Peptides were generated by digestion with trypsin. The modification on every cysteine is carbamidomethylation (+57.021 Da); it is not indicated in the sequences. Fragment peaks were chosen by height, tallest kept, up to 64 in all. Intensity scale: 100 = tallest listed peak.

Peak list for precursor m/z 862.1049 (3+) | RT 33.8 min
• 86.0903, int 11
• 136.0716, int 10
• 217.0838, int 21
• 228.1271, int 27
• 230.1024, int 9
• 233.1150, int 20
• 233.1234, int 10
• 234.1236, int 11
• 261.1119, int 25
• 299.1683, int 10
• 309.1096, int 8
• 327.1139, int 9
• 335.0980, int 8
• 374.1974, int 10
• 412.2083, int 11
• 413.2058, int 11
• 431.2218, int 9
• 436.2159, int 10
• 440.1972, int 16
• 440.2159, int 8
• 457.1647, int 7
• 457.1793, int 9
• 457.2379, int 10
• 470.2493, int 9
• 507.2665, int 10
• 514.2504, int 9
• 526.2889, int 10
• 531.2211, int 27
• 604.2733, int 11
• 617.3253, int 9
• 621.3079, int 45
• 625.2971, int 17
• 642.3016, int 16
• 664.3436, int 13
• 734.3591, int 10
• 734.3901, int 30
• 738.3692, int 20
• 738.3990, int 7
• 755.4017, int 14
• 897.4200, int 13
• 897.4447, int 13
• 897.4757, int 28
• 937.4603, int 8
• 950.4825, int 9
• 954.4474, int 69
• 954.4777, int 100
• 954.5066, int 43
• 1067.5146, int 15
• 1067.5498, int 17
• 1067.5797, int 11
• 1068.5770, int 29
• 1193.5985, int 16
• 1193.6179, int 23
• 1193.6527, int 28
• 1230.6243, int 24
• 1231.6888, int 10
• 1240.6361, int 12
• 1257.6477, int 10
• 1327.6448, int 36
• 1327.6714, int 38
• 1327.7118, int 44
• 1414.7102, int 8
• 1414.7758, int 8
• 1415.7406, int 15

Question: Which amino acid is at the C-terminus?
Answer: R, arginine.

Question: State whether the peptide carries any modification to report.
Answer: No modifications to list.

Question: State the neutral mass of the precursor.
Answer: 2583.293 Da [(m/z − 1.00728) × 3].

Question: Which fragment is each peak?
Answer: LGQ internal (299.1683); b4-17 (440.2159); b4 (457.2379); y4 (507.2665); y5-17 (604.2733); y5 (621.3079); b6-17 (625.2971); y11^2 (664.3436); y6 (734.3901); b7-17 (738.3692); b7 (755.4017); y7 (897.4447); y8-17 (937.4603); y8 (954.4777); y9 (1067.5498); y10 (1230.6243); b12 (1257.6477); y11 (1327.6714); y12 (1414.7102)

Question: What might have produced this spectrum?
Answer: QTNLGQLLNSTSPYLGYINANFR (confidence 99%)

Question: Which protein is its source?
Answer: Toxin (F7218_05675, A0A7K1P1H8, Helicobacter pylori), residues 2061 to 2083 (shared; other genes: 2).

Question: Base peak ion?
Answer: The signal at m/z 954.4777 is annotated y8: the last 8 residues (GYINANFR), charge 1+.